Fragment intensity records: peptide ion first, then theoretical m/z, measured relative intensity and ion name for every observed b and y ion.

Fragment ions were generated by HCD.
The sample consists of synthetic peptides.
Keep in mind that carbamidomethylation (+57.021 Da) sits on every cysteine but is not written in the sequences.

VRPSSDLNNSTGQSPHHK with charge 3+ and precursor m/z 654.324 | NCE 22
[
147.113;19 y1
256.177;14 b2
284.172;18 y2
446.225;12 y8^2
489.741;16 y9^2
492.249;42 b9^2
518.283;25 y4
535.765;50 b10^2
546.763;18 y10^2
603.784;11 y11^2
605.315;21 y5
642.321;100 b6
660.326;28 y12^2
678.829;20 b13^2
722.345;20 b14^2
790.395;50 y7
839.401;45 b16^2
853.398;26 y16^2
869.448;15 b8
891.443;54 y8
907.930;38 b17^2
978.475;22 y9
]

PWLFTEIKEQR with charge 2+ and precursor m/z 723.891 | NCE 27
[
175.119;4 y1
284.139;98 b2
303.178;24 y2
397.223;56 b3
432.220;14 y3
544.292;4 b4
560.315;6 y4
582.325;35 y9^2
673.399;17 y5
675.364;55 y10^2
802.442;22 y6
903.489;60 y7
1050.558;100 y8
1144.604;7 b9
1163.642;94 y9
1349.721;6 y10
]

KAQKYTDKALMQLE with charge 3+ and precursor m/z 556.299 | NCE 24
[
148.060;100 y1
261.145;36 y2
482.267;12 b8^2
639.847;16 b11^2
703.877;74 b12^2
704.365;52 y6
760.419;49 b13^2
769.898;7 y13^2
963.526;18 b8
]

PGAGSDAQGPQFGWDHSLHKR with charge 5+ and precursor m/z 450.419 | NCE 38
[
155.081;63 b2
175.119;59 y1
220.640;6 y3^2
226.119;53 b3
283.140;44 b4
303.214;24 y2
320.698;3 y5^2
370.172;21 b5
389.228;42 y6^2
440.273;32 y3
446.741;19 y7^2
485.199;100 b6
539.781;9 y8^2
553.357;19 y4
556.236;8 b7
568.291;37 y9^2
640.389;60 y5
641.826;24 y10^2
777.448;36 y6
892.475;21 y7
1135.576;5 y9
]